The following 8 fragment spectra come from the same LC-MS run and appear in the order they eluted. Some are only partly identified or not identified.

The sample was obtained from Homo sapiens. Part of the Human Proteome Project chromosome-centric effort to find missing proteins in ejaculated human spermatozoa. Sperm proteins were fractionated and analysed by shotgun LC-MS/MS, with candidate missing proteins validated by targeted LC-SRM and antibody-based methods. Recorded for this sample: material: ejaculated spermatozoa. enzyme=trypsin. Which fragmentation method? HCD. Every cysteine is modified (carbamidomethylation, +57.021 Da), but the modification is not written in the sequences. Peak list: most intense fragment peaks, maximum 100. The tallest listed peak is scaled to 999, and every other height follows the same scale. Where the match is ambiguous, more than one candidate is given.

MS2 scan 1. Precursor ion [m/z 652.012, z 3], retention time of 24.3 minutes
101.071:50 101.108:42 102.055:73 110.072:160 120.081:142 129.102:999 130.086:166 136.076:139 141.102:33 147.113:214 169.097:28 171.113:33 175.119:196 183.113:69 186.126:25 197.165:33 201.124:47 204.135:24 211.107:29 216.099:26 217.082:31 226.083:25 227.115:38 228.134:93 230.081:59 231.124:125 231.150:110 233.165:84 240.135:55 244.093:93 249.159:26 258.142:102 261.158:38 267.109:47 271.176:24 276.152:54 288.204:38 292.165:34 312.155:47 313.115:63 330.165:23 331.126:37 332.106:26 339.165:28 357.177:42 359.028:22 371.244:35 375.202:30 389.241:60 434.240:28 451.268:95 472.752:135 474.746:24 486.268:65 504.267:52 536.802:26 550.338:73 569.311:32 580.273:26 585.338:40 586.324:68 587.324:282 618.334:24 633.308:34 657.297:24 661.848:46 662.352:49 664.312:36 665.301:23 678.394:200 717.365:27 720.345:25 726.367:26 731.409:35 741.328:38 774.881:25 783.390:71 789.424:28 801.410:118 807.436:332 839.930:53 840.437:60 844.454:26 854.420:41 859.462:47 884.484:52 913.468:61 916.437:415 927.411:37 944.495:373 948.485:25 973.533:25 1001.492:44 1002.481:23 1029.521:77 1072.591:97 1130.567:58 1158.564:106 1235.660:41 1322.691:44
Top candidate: KFLNESYKHEQVYIR
Estimated confidence: high
Formula: C90H136N24O25
Backbone bonds with an ion: 14 of 14
Taxon: Homo sapiens
Residues the ladder does not order: none
Assignments: 101.071 is Imm-Q, 101.108 is a1, 102.055 is Imm-E, 110.072 is Imm-H, 120.081 is Imm-F, 136.076 is Imm-Y, 175.119 is y1, 186.126 is b3-H2O^2+, 271.176 is y2-NH3, 288.204 is y2, 313.115 is int. NES-H2O, 331.126 is int. NES, 339.165 is int. LNE-H2O, 357.177 is int. LNE, 371.244 is b3-H2O, 375.202 is int. FLN, 434.240 is y3-NH3, 451.268 is y3, 472.752 is y7^2+, 486.268 is b4-NH3, 536.802 is y8^2+, 550.338 is y4, 618.334 is y9^2+, 661.848 is y10^2+, 662.352 is y10^2+ M+1, 678.394 is y5, 717.365 is y11-H2O^2+, 726.367 is y11^2+, 774.881 is y12-NH3^2+, 783.390 is y12^2+, 789.424 is y6-H2O, 807.436 is y6, 839.930 is y13^2+, 840.437 is y13^2+ M+1, 913.468 is y14^2+, 944.495 is y7, 1072.591 is y8, 1130.567 is b9-NH3, 1235.660 is y9, 1322.691 is y10

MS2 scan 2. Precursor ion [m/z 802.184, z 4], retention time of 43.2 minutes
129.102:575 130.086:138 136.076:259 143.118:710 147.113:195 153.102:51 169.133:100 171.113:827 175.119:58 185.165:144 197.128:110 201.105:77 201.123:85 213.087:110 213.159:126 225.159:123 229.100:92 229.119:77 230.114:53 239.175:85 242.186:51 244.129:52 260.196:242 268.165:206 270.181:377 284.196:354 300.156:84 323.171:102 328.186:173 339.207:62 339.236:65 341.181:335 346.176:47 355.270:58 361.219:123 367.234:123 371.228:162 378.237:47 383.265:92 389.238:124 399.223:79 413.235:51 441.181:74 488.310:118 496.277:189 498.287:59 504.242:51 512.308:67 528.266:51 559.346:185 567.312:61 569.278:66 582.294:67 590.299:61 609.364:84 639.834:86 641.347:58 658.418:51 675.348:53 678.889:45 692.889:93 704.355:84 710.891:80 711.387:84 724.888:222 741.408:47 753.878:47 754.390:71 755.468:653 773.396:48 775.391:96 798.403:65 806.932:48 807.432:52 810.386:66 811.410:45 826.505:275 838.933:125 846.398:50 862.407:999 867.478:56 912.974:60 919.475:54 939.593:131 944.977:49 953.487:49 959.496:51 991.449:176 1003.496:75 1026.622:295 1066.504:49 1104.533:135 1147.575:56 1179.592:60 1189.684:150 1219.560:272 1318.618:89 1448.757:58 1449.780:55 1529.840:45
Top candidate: AVVLM[Oxidation]SHLGRPDGVPMPDKYSLAPVAVELK
Estimated confidence: high
Formula: C144H237N37O41S2
Backbone bonds with an ion: 20 of 29
Taxon: Homo sapiens
Residues the ladder does not order: A1-V2, M5-H7, G9-G13, P15-M16, P17-D18
Assignments: 129.102 is y1-H2O, 130.086 is y1-NH3, 136.076 is Imm-Y, 143.118 is a2, 147.113 is y1, 153.102 is b2-H2O, 169.133 is int. VP-CO, 171.113 is b2, 185.165 is int. VL-CO, 197.128 is int. VP, 201.105 is int. PM-CO, 201.123 is int. SL, 213.087 is int. PD, 213.159 is int. VL, 229.100 is int. PM, 229.119 is int. VE, 242.186 is a3, 244.129 is int. DK, 260.196 is y2, 268.165 is int. APV, 270.181 is b3, 300.156 is int. AVE, 341.181 is int. PDK, 355.270 is a4, 367.234 is int. PVAV, 371.228 is y3-H2O, 378.237 is y7^2+, 383.265 is b4, 389.238 is y3, 399.223 is int. VAVE, 441.181 is int. PMPD, 488.310 is y4, 496.277 is int. PVAVE, 504.242 is int. PDKY, 559.346 is y5, 569.278 is int. PMPDK, 609.364 is int. PVAVEL, 658.418 is y6, 675.348 is b13^2+, 724.888 is b14^2+, 754.390 is b7, 755.468 is y7, 826.505 is y8, 838.933 is b16^2+, 867.478 is b8, 939.593 is y9, 944.977 is b18^2+, 1026.622 is y10, 1189.684 is y11, 1448.757 is b14, 1529.840 is y14
Likely interfering peptide: AVLVDLEPGTMDSVR, charge 2, m/z 801.41; its peaks: 175.119 is y1, 284.196 is b3, 361.219 is y3, 862.407 is y8, 991.449 is y9, 1104.533 is y10, 1219.560 is y11

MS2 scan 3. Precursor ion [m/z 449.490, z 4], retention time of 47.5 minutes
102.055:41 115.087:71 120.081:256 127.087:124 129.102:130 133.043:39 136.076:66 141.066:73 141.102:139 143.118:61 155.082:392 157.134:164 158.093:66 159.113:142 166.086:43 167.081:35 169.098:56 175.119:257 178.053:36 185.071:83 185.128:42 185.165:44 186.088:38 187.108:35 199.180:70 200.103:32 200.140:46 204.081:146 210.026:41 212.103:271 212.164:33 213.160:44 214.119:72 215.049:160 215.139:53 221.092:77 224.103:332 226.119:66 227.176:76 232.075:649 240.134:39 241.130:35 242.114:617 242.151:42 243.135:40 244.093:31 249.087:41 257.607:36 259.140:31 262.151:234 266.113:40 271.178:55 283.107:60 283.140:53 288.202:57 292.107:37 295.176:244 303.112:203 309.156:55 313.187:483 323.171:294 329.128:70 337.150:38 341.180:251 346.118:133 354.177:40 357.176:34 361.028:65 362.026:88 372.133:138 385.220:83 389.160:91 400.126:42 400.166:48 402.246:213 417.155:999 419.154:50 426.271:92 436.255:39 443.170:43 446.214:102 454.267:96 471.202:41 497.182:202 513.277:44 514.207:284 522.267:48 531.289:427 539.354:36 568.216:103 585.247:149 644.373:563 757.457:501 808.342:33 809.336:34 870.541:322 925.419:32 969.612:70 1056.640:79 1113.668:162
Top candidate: ACANPAPGSVILLENLR
Estimated confidence: fairly high
Formula: C77H131N23O24S
Backbone bonds with an ion: 15 of 16
Taxon: Homo sapiens
Residues the ladder does not order: A1-C2
Assignments: 102.055 is Imm-E, 127.087 is int. PG-CO, 133.043 is Imm-C(cam), 141.102 is int. PA-CO, 155.082 is int. PG, 158.093 is y1-NH3, 159.113 is int. SV-CO, 169.098 is int. PA, 175.119 is y1, 185.165 is int. VI-CO, 186.088 is int. AN, 187.108 is int. SV, 199.180 is int. IL-CO, 204.081 is a2, 212.103 is int. NP, 213.160 is int. VI, 215.139 is int. LE-CO, 224.103 is int. PGS-H2O, 226.119 is int. APG, 227.176 is int. IL, 232.075 is b2, 242.114 is int. PGS, 243.135 is int. LE, 244.093 is int. EN, 271.178 is y2-NH3, 283.140 is int. ANP, 288.202 is y2, 303.112 is b3, 323.171 is int. PAPG, 341.180 is int. PGSV, 346.118 is int. CAN, 354.177 is int. ANPA, 357.176 is int. LEN, 385.220 is y3-NH3, 389.160 is a4, 400.126 is b4-NH3, 402.246 is y3, 417.155 is b4, 443.170 is int. CANP, 454.267 is int. PGSVI, 497.182 is b5-NH3, 513.277 is y4-H2O, 514.207 is b5, 531.289 is y4, 568.216 is b6-NH3, 585.247 is b6, 644.373 is y5, 757.457 is y6, 808.342 is b9-H2O, 870.541 is y7, 925.419 is b10, 969.612 is y8, 1056.640 is y9, 1113.668 is y10

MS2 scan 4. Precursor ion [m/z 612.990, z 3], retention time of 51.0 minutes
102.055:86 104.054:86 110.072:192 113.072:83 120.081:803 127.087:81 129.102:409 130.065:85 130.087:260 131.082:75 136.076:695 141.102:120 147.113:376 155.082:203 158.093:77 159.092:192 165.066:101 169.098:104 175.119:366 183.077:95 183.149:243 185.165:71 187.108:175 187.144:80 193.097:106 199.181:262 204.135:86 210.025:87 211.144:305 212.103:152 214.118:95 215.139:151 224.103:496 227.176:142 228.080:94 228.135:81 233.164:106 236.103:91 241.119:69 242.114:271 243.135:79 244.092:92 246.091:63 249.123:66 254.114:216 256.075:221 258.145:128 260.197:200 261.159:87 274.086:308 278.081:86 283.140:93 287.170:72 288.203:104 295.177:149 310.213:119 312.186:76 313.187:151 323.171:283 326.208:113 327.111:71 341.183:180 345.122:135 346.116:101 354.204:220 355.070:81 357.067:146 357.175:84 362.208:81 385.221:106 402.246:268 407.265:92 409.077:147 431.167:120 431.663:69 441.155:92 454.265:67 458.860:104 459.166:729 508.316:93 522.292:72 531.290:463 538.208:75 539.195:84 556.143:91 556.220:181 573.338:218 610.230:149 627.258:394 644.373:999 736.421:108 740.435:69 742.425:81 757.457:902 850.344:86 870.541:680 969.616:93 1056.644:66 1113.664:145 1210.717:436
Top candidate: [Acetyl]-ACANPAPGSVILLENLR
Estimated confidence: fairly high
Formula: C79H133N23O25S
Backbone bonds with an ion: 15 of 16
Taxon: Homo sapiens
Residues the ladder does not order: A1-C2
Assignments: 102.055 is Imm-E, 158.093 is y1-NH3, 175.119 is y1, 224.103 is int. PGS-H2O, 242.114 is int. PGS, 246.091 is a2, 256.075 is b2-H2O, 274.086 is b2, 283.140 is int. ANP, 288.203 is y2, 323.171 is int. PAPG, 327.111 is b3-H2O, 341.183 is int. PGSV, 345.122 is b3, 346.116 is int. CAN, 357.175 is int. LEN, 385.221 is y3-NH3, 402.246 is y3, 441.155 is b4-H2O, 454.265 is int. PGSVI, 459.166 is b4, 531.290 is y4, 538.208 is b5-H2O, 539.195 is b5-NH3, 556.220 is b5, 610.230 is b6-NH3, 627.258 is b6, 644.373 is y5, 740.435 is y6-NH3, 757.457 is y6, 850.344 is b9-H2O, 870.541 is y7, 969.616 is y8, 1056.644 is y9, 1113.664 is y10, 1210.717 is y11

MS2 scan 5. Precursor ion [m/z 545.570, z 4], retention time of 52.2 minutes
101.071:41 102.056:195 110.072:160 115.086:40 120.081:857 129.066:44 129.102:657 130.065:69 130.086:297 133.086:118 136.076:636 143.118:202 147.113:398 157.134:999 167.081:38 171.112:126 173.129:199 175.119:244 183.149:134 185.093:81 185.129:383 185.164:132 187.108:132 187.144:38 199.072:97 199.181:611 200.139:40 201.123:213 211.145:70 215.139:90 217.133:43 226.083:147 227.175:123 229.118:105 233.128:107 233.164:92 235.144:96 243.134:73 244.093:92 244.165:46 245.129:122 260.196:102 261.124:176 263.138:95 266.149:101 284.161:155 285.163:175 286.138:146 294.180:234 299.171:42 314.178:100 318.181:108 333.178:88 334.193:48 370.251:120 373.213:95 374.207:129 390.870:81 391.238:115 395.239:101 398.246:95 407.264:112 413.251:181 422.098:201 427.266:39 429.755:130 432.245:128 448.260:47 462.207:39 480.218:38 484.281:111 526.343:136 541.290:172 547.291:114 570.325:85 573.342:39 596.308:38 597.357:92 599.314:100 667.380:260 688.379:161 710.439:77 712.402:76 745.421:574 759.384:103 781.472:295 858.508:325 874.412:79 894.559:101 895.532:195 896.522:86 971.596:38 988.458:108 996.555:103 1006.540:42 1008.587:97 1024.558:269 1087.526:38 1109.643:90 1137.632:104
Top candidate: ALENPVRPFLAILGGAKVADK
Estimated confidence: fairly high
Formula: C100H167N27O27
Backbone bonds with an ion: 9 of 20
Taxon: Homo sapiens
Residues the ladder does not order: A1-L2, E3-F9, G14-K17, A19-D20
Assignments: 102.056 is Imm-E, 120.081 is Imm-F, 129.102 is y1-H2O, 130.086 is y1-NH3, 147.113 is y1, 157.134 is a2, 185.129 is b2, 286.138 is int. VAD, 299.171 is int. LGGA, 333.178 is y3, 373.213 is y8^2+, 429.755 is y9^2+, 432.245 is y4, 710.439 is int. PVRPFL, 745.421 is y8, 858.508 is y9, 971.596 is y10, 1006.540 is b9-H2O, 1024.558 is b9, 1109.643 is a10, 1137.632 is b10

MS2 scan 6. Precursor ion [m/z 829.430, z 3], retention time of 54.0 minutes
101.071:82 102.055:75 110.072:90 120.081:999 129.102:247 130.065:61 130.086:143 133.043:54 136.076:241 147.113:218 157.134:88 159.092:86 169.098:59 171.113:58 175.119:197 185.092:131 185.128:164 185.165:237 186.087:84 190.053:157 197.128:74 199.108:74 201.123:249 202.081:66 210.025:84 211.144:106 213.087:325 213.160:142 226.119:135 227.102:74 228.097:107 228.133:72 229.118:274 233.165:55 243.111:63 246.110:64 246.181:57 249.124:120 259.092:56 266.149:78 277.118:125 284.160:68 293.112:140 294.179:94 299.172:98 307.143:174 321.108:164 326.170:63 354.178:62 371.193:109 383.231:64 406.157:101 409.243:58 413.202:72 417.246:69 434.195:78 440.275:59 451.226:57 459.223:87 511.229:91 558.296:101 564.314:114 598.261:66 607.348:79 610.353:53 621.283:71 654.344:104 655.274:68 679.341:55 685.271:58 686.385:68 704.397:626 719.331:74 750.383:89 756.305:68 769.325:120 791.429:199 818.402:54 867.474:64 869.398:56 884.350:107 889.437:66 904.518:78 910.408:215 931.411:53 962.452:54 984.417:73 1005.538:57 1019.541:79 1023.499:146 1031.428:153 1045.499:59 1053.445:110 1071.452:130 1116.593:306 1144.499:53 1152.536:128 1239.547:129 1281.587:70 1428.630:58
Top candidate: LAADPSVVN[Deamidated]LGQGFPDISPPTYVK
Estimated confidence: low
Could also be: LAADPSVVNLGQ[Deamidated]GFPDISPPTYVK - low
The peaks do not settle the modification site.
Taxon: Homo sapiens
Assignments (best match): 101.071 is Imm-Q, 120.081 is Imm-F, 129.102 is y1-H2O, 130.086 is y1-NH3, 136.076 is Imm-Y, 147.113 is y1, 157.134 is a2, 185.128 is b2, 246.181 is y2, 266.149 is int. PSV-H2O, 284.160 is int. PSV, 299.172 is int. LGQ, 326.170 is int. PDI, 371.193 is b4, 383.231 is int. PSVV, 409.243 is y3, 413.202 is int. PDIS, 459.223 is int. PPTY, 558.296 is int. PPTYV, 607.348 is y5, 654.344 is b7, 686.385 is y6-H2O, 704.397 is y6, 791.429 is y7, 904.518 is y8, 1019.541 is y9, 1116.593 is y10

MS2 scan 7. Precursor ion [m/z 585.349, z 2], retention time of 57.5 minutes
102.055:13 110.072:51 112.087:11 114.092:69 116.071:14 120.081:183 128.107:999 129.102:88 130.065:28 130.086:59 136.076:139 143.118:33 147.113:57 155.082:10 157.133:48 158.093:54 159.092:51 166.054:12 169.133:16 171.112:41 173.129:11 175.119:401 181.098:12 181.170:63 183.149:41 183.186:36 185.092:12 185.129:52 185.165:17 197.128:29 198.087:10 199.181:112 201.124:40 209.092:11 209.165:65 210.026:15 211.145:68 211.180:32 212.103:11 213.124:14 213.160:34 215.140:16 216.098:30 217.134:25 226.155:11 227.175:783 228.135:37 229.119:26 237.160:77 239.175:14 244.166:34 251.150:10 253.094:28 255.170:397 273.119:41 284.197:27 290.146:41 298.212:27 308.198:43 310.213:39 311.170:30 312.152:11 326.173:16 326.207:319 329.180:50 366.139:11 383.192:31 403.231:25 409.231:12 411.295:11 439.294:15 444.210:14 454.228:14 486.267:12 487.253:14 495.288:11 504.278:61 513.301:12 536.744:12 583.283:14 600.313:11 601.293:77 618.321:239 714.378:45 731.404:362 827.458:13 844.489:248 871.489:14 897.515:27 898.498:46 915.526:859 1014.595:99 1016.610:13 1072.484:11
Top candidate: [Acetyl]-LVALLNTLDR
Estimated confidence: high
Formula: C52H92N14O16
Backbone bonds with an ion: 9 of 9
Taxon: Homo sapiens
Residues the ladder does not order: none
Assignments: 112.087 is Imm-R-NH3, 128.107 is a1, 143.118 is int. VA-CO, 157.133 is int. AL-CO, 158.093 is y1-NH3, 171.112 is int. VA, 175.119 is y1, 185.129 is int. AL, 197.128 is int. TL-H2O, 198.087 is int. NT-H2O, 201.124 is int. LD-CO, 215.140 is int. TL, 216.098 is int. NT, 227.175 is a2, 228.135 is int. LN, 229.119 is int. LD, 237.160 is b2-H2O, 255.170 is b2, 273.119 is y2-NH3, 284.197 is int. VAL, 290.146 is y2, 298.212 is a3, 308.198 is b3-H2O, 311.170 is int. LNT-H2O, 326.207 is b3, 329.180 is int. LNT, 403.231 is y3, 411.295 is a4, 439.294 is b4, 444.210 is int. NTLD, 486.267 is y4-H2O, 487.253 is y4-NH3, 504.278 is y4, 600.313 is y5-H2O, 601.293 is y5-NH3, 618.321 is y5, 714.378 is y6-NH3, 731.404 is y6, 827.458 is y7-NH3, 844.489 is y7, 897.515 is y8-H2O, 898.498 is y8-NH3, 915.526 is y8, 1014.595 is y9

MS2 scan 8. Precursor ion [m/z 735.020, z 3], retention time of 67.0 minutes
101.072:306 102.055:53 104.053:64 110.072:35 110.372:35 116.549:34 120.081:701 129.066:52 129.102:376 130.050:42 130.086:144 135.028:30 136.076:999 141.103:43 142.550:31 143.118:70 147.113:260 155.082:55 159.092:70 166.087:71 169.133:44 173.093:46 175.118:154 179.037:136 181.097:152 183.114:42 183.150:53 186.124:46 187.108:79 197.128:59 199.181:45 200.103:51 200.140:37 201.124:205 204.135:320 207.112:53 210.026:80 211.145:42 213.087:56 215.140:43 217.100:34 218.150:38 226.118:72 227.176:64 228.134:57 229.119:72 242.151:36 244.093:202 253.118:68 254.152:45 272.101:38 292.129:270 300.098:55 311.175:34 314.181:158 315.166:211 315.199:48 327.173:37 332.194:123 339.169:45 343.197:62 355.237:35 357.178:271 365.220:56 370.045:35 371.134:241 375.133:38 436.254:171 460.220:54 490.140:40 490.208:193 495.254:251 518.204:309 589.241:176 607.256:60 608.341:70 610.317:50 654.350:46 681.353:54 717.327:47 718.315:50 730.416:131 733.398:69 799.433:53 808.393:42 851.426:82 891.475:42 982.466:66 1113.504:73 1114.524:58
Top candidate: LDQVATAVYQ[Deamidated]MMDQLYQGK
Estimated confidence: fairly high
Could also be: LDQVATAVYQMMDQLYQGK as its M+1 isotope - very low
The extra dalton could be deamidation or an isotope peak.
Formula: C96H151N23O32S2
Backbone bonds with an ion: 10 of 18
Taxon: Homo sapiens
Residues the ladder does not order: L1-D2, V4-Q10, D13-Q14
Assignments (best match): 101.072 is Imm-Q, 104.053 is Imm-M, 129.102 is y1-H2O, 130.086 is y1-NH3, 136.076 is Imm-Y, 147.113 is y1, 186.124 is y2-H2O, 187.108 is y2-NH3, 201.124 is a2, 204.135 is y2, 229.119 is b2, 314.181 is y3-H2O, 315.166 is y3-NH3, 332.194 is y3, 339.169 is b3-H2O, 343.197 is int. VATA, 357.178 is b3, 375.133 is int. MDQ, 495.254 is y4, 608.341 is y5, 610.317 is b6-H2O, 681.353 is b7-H2O, 851.426 is y7, 982.466 is y8, 1113.504 is y9